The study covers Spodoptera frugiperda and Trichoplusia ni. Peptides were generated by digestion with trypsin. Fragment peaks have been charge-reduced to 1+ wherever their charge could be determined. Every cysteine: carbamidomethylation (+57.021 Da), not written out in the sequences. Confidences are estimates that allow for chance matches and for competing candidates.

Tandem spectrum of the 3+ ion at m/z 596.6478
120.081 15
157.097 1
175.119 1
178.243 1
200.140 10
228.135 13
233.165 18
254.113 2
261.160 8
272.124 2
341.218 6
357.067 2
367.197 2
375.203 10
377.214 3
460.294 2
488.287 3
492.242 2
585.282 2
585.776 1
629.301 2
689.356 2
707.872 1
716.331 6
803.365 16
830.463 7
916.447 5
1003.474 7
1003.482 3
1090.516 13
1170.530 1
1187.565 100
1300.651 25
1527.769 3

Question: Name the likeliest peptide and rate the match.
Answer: FLNILPSSLSSHDTTR (99%)

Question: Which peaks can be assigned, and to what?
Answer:
| m/z | ion |
|---|---|
| 120.081 | imm(F) |
| 175.119 | y1 |
| 200.140 | LN-CO internal |
| 228.135 | LN internal |
| 233.165 | a2 |
| 254.113 | PSS-H2O internal |
| 261.160 | b2 |
| 272.124 | PSS internal |
| 341.218 | LNI internal |
| 375.203 | b3 |
| 377.214 | y3 |
| 460.294 | a4 |
| 488.287 | b4 |
| 492.242 | y4 |
| 585.282 | y11-H2O(2+) |
| 585.776 | y11-NH3(2+) |
| 629.301 | y5 |
| 716.331 | y6 |
| 803.365 | y7 |
| 916.447 | y8 |
| 1003.482 | y9 |
| 1090.516 | y10 |
| 1170.530 | y11-NH3 |
| 1187.565 | y11 |
| 1300.651 | y12 |
| 1527.769 | y14 |